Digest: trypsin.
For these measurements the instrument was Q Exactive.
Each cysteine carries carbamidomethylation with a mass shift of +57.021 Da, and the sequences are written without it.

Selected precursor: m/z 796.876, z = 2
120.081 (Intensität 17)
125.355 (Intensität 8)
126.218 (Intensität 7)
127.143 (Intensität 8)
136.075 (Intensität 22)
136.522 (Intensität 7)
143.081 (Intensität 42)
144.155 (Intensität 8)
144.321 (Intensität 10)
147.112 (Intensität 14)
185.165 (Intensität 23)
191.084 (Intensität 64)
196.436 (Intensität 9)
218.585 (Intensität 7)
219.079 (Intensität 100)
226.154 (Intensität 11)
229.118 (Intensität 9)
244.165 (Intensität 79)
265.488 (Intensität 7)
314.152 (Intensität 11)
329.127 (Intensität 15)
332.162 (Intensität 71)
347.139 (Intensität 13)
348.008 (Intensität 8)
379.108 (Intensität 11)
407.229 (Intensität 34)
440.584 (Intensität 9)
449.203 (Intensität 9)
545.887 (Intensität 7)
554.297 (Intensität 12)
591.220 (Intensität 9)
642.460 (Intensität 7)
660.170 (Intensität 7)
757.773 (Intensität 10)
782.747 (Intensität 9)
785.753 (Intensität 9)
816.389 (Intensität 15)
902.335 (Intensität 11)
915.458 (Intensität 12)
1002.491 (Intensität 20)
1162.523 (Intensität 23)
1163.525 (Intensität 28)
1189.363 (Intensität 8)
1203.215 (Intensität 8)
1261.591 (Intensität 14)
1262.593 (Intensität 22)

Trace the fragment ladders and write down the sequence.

The precursor is at m/z 796.876, its charge is 2+, and its neutral mass is 1591.737 Da.

Reading the y ions from the C-terminus, with water plus a proton (19.018) as the start:
y1 147.112: +128.094 = K
y2 244.165: +97.053 = P
y3 407.229: +163.064 = Y
y4 554.297: +147.068 = F
y6 816.389: +262.092 = a mass that would fit D + F, or M + M
y7 915.458: +99.069 = V
y8 1002.491: +87.033 = S
y9 1162.523: +160.032 = C(+57.02)
y10 1261.591: +99.068 = V
Mass difference, last y ion to MH+: 331.15 = an unassigned stretch

b series, reading in from the N-terminus, initial value a proton (1.007):
b2 219.079: +218.072 = a mass that would fit A + M(+15.99), or M + S
b3 332.162: +113.083 = L/I

Partial sequence: (218.072 Da)LVCSV(262.092 Da)FYPK. Leu and Ile weigh the same, so both are written L.

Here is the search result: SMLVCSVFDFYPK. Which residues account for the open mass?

218.072: SM, 218.073 by calculation
262.092: FD, 262.095 by calculation
The peptide's calculated mass is 1591.741 Da.

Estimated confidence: very strong, 99%
Ions assigned: b2 at 219.079, y2 at 244.165, b3 at 332.162, a2 at 191.084, y3 at 407.229, y9 isotope at 1163.525, y9 at 1162.523, imm Y at 136.075, y10 isotope at 1262.593, y8 at 1002.491, imm F at 120.081, y6 at 816.389, internal-VCS-H2O at 329.127, y1 at 147.112, y10 at 1261.591, internal-VCS at 347.139, y7 at 915.458, y4 at 554.297, y2-H2O at 226.154, b3-H2O at 314.152, internal-SVFD at 449.203